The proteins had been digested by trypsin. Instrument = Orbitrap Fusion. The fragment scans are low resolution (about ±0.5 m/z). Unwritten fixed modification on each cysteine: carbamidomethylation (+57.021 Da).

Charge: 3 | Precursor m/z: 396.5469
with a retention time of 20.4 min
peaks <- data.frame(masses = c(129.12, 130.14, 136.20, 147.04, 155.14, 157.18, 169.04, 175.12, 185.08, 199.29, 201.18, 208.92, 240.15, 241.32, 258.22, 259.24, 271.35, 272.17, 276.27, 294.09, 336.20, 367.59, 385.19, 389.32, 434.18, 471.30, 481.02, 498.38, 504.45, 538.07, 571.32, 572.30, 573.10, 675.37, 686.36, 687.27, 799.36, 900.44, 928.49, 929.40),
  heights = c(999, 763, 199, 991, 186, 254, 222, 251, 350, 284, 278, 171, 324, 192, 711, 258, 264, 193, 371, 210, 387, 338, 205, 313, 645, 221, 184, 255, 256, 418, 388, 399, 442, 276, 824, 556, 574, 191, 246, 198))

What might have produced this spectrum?
QKGQLEDLEK (confidence 99%)

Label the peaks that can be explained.
129.12 → b2^2+ or y1-H2O
147.04 → y1
276.27 → y2
389.32 → y3
504.45 → y4
799.36 → b7

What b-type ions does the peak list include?
b7.